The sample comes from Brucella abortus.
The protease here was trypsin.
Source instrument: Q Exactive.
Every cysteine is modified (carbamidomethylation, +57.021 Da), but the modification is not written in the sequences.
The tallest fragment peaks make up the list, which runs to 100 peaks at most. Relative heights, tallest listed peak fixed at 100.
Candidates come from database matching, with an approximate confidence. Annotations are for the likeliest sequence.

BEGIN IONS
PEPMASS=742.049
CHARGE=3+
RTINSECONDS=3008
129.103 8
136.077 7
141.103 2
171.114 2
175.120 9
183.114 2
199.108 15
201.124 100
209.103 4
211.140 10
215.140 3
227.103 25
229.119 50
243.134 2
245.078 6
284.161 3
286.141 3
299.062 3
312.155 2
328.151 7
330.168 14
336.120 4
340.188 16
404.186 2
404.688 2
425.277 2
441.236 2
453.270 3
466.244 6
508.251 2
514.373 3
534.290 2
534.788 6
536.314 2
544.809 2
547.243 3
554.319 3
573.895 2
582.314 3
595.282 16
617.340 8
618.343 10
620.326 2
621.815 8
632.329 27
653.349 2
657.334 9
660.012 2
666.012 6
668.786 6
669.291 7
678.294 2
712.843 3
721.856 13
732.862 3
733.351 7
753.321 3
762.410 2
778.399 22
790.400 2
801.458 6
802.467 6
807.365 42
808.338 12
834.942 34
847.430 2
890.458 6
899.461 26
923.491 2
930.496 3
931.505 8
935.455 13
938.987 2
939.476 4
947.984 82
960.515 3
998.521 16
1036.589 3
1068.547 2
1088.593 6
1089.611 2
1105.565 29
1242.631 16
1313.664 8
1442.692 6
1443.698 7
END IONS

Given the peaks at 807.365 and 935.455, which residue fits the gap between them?
A gap of 128.090 fits lysine (K), residue mass 128.095.

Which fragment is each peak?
{"y1 +R": 175.120, "y3 +YQ": 466.244, "y4 +E": 595.282, "y6 +PD": 807.365, "y6^2": 404.186, "y7 +K": 935.455, "y9 +GL": 1105.565, "y10 +H": 1242.631, "y10^2": 621.815, "y11 +A": 1313.664, "y11^2": 657.334, "y12 +E": 1442.692, "y12^2": 721.856, "y13^2 +I": 778.399, "y14^2 +L": 834.942, "y15^2 +E": 899.461, "y16^2 +P": 947.984, "y16^3": 632.329, "y17^2 +T": 998.521, "y17^3": 666.012, "b2 +DI": 229.119, "b3 +T": 330.168, "y12-H2O^2": 712.843, "y15-H2O^2": 890.458, "y16-H2O^2": 938.987, "y16-NH3^2": 939.476, "b3-H2O": 312.155, "a2": 201.124, "int. GL": 171.114, "int. TP": 199.108, "int. AH": 209.103, "int. IT": 215.140, "int. PE": 227.103, "int. EL": 243.134, "int. DE": 245.078, "int. TPE": 328.151, "int. PEL": 340.188, "int. ITPE": 441.236, "int. PELI": 453.270, "int. PELIE": 582.314, "int. PELIEA": 653.349, "imm. Y": 136.077, "y12 iso1": 1443.698}

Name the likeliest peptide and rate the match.
DITPELIEAHGLKPDEYQR
Match confidence: near certain